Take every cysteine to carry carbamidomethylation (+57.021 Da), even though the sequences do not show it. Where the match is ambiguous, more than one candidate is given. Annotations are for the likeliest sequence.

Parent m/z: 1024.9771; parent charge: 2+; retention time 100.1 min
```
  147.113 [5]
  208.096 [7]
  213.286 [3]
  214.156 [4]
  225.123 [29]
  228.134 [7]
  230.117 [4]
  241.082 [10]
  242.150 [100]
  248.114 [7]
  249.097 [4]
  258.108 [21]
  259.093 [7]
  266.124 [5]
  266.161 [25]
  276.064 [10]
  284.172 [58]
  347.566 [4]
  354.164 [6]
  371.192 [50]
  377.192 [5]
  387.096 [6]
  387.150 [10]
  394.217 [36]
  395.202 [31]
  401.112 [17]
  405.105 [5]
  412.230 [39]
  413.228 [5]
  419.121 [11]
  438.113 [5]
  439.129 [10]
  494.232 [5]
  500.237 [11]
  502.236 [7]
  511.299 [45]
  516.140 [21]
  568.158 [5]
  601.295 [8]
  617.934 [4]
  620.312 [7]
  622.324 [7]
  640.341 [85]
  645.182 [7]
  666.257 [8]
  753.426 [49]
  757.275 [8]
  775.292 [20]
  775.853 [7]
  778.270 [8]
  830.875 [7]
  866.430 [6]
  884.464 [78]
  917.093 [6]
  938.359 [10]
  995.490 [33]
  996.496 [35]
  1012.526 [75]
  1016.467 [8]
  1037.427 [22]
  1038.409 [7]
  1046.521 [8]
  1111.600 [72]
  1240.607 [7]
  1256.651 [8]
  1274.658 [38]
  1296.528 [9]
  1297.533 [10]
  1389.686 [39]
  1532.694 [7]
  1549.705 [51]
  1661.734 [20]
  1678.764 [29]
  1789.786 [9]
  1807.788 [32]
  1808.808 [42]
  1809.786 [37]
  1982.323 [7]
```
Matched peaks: y1 +K = 147.113, y2 +H = 284.172, y3 +Q = 412.230, y4 +V = 511.299, y5 +E = 640.341, y6 +I = 753.426, y7 +M = 884.464, y8 +Q = 1012.526, y9 +V = 1111.600, y10 +Y = 1274.658, y11 +D = 1389.686, y12 +C = 1549.705, y13 +E = 1678.764, y14 +E = 1807.788, b2 +LQ = 242.150, b3 +E = 371.192, b4 +E = 500.237, b6 +CD = 775.292, b7 +Y = 938.359, b8 +V = 1037.427, b10 +QM = 1296.528, y2-H2O = 266.161, y3-H2O = 394.217, y3-NH3 = 395.202, y5-H2O = 622.324, y8-NH3 = 995.490, y10-H2O = 1256.651, y12-NH3 = 1532.694, y13-NH3 = 1661.734, y13-H2O^2+ = 830.875, y14-H2O = 1789.786, b2-NH3 = 225.123, b3-NH3 = 354.164, b6-H2O = 757.275, a2 = 214.156, parent-NH3^2+ = 1016.467, VQ internal = 228.134, EE-H2O internal = 241.082, QE internal = 258.108, EE internal = 259.093, QH internal = 266.124, CD internal = 276.064, ECD-H2O internal = 387.096, QEE internal = 387.150, EEC-H2O internal = 401.112, ECD internal = 405.105, EEC internal = 419.121, CDY internal = 439.129, QMIE internal = 502.236, y8-NH3 isotope = 996.496, b10 isotope = 1297.533
Peptide call: LQEECDYVQMIEVQHK [99%]
Elemental formula: C87H137N23O30S2 | Error: +2.6 ppm | Explained intensity: 84% | Bond coverage: 14 of 15 | Taxon: Homo sapiens | Measured neutral mass: 2047.940 Da | Order taken from the database: L1-Q2

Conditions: The biological source of the sample is Homo sapiens. Experimental condition: strain: LoVo. Proteins were digested with trypsin. Method used for fragmentation: HCD.